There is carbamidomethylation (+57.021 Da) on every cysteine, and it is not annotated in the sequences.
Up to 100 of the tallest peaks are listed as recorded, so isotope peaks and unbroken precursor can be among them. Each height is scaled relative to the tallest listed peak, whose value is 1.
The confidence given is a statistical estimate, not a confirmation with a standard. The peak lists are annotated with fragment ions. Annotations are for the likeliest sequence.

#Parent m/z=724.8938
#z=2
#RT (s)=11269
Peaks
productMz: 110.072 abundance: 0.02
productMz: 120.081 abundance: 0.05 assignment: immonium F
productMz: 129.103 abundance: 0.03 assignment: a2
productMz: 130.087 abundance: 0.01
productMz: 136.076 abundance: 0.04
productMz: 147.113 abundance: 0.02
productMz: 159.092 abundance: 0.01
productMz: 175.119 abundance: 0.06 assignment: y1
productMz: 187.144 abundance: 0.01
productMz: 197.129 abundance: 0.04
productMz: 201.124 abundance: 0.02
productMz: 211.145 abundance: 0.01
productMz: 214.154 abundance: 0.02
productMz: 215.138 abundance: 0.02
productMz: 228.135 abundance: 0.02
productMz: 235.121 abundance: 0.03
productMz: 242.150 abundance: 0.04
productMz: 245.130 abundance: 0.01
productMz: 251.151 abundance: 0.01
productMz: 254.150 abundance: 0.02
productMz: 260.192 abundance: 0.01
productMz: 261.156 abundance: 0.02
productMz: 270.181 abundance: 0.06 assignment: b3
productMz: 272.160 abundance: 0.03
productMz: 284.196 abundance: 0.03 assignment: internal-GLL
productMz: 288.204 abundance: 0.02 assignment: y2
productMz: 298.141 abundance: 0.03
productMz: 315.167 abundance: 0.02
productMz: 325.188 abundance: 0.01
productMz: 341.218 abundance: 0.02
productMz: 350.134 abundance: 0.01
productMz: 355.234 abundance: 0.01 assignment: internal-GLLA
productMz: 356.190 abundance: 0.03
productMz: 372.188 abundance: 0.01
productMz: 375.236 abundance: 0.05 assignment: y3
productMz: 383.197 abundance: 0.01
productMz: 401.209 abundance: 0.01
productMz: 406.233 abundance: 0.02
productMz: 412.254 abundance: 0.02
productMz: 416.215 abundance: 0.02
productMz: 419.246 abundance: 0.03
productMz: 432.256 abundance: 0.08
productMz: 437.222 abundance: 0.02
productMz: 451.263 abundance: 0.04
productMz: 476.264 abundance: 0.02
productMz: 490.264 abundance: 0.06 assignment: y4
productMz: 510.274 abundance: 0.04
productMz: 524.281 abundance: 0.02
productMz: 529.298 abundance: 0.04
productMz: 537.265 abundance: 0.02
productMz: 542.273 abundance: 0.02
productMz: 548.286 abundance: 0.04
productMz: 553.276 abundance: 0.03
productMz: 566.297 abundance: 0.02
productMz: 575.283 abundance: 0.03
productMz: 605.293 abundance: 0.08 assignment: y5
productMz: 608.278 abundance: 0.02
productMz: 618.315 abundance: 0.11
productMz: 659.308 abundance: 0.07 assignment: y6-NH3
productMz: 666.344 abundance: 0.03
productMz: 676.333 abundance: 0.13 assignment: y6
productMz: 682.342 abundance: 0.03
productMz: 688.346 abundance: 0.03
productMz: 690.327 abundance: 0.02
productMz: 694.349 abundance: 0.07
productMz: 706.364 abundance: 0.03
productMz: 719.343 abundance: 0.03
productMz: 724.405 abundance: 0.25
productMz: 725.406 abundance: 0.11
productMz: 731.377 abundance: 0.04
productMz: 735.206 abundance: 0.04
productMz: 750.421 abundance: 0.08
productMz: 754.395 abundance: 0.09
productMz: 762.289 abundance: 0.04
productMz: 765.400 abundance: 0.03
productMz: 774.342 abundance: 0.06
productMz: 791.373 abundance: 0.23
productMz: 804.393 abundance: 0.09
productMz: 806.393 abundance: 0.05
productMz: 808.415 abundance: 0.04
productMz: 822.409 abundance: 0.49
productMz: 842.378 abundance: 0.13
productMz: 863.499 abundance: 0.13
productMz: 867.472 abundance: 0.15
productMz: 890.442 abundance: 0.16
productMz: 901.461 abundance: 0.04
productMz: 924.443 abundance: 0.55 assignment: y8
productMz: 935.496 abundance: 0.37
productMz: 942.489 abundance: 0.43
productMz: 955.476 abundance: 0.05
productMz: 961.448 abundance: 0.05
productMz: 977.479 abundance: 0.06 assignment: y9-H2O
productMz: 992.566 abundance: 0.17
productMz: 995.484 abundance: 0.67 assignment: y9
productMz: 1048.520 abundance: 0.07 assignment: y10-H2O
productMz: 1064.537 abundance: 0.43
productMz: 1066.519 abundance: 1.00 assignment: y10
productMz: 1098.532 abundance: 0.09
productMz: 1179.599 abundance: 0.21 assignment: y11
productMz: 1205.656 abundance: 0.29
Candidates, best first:
1. VGLLAATFADDSLR [99%]
Elemental formula: C64H105N17O21
Mass error: +4.1 ppm
Share of listed intensity explained: 36%
Taxon: Toxoplasma gondii
Neutral mass: 1447.773 Da
Order taken from the database: V1-L3, T7-F8

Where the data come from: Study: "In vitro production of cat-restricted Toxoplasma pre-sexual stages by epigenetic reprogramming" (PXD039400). Species in the dataset: Homo sapiens and Toxoplasma gondii RH. Recorded for this sample: strain: RH AP2XII-1 mAID / AP2XI-2 mAID; material: infected human foreskin fibroblast cells; genotype: AP2XII-1 and AP2XI-2 conditional double knockdown (auxin-inducible degron); treatment: indole-3-acetic acid (AP2 depletion); time: 48 h; medium: DMEM with 10% fetal bovine serum. Cleavage enzyme: trypsin. The instrument was Q Exactive HF.